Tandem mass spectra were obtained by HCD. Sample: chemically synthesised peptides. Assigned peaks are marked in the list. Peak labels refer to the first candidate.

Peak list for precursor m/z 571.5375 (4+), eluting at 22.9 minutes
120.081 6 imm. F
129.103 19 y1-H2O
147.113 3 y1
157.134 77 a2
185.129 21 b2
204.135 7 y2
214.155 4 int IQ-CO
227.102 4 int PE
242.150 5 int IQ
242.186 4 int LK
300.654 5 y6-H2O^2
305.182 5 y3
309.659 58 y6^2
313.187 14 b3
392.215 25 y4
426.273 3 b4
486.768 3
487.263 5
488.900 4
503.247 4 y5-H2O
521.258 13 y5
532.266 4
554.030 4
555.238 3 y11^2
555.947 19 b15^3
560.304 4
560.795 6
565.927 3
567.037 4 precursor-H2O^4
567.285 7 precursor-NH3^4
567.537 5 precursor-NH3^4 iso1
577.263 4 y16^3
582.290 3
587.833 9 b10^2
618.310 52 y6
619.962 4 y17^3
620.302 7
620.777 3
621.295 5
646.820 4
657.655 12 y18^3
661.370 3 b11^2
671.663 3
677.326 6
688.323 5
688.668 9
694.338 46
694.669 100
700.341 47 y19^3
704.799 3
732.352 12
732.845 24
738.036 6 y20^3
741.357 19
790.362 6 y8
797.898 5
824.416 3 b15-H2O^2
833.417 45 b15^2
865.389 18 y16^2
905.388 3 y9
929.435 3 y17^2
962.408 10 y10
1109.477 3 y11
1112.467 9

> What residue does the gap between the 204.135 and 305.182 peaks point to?
Gap: 101.047 | Match: threonine (T) | Residue mass: 101.048

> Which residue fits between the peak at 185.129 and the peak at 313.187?
Taking the difference yields 128.058, in agreement with glutamine (Q), residue mass 128.059.

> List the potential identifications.
1) AIQLKPKEEHFGDGDPESTGK (confident)

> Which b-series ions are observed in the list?
b2, b3, b4, b10, b11 and b15.